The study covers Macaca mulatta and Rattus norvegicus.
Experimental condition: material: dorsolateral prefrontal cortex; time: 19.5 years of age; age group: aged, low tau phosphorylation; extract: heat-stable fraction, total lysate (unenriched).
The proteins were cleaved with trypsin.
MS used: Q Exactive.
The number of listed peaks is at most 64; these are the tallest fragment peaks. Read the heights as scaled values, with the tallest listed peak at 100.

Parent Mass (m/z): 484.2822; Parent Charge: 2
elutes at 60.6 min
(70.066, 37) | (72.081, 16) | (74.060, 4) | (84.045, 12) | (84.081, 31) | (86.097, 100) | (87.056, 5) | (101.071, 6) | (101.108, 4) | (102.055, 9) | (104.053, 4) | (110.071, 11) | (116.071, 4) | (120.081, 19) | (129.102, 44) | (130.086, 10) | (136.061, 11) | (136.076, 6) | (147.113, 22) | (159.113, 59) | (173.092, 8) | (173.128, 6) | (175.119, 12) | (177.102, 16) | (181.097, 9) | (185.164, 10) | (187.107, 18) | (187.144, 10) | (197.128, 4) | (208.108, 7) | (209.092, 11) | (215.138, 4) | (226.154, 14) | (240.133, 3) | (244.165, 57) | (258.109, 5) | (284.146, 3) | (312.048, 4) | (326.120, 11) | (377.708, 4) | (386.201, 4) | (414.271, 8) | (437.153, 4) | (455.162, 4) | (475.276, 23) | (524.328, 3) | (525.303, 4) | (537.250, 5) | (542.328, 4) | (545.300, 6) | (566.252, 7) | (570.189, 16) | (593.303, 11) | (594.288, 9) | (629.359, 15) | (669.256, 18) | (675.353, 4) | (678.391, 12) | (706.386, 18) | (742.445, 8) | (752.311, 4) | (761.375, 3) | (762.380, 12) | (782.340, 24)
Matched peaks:
y1 +K: 147.113
y2 +P: 244.165
y4 +GL: 414.271
y5 +Q: 542.328
y6 +S: 629.359
y7 +L: 742.445
y1-18: 129.102
y1-17: 130.086
y2-18: 226.154
y5-17: 525.303
b2-18: 208.108
b2-17: 209.092
b6-18: 593.303
b6-17: 594.288
b7-18: 706.386
a1: 101.071
prec-18^2+: 475.276
internal-LSQG: 386.201
immonium P: 70.066
immonium Q-17: 84.045
immonium K-17: 84.081
immonium L/I: 86.097
immonium K: 101.108
What it could be: {"QPLSQGLPK": "firm"}
Chemical formula: C43H74N12O13; Mass error: +0.0 ppm; Intensity explained: 54%; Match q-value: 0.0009; Neutral mass: 966.550 Da